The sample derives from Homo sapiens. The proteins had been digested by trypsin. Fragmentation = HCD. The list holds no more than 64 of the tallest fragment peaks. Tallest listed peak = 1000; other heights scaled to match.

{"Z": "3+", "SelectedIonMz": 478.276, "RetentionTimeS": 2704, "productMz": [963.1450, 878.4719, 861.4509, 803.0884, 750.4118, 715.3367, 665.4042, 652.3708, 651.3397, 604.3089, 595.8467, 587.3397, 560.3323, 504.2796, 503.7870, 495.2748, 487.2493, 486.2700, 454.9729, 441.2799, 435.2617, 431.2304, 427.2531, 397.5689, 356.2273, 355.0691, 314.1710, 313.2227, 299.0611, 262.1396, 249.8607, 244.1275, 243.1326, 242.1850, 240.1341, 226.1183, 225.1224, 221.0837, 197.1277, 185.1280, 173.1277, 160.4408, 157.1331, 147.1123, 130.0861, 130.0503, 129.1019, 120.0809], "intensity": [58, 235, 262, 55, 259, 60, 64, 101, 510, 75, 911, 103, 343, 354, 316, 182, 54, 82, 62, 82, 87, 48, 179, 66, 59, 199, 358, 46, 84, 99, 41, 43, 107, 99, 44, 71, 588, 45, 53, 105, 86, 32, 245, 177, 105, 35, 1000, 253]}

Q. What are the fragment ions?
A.
147.11 y1
262.14 y2
504.28 y4
651.34 y5
750.41 y6
878.47 y7
503.79 y8++
560.33 y9++
595.85 y10++
397.57 y10+++
435.26 y11+++
130.05 b1
243.13 b2
314.17 b3
427.25 b4
129.10 y1-H2O
130.09 y1-NH3
244.13 y2-H2O
486.27 y4-H2O
487.25 y4-NH3
861.45 y7-NH3
431.23 y7-NH3++
495.27 y8-NH3++
587.34 y10-NH3++
225.12 b2-H2O
665.40 b6-H2O
157.13 internal IA-CO
185.13 internal IA
242.19 internal LK
313.22 internal ALK
356.23 internal KQV
441.28 internal ALKQ
120.08 imm(F)

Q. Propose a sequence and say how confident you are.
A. (ac)-SIALKQVFNKDK (confidence 0.99)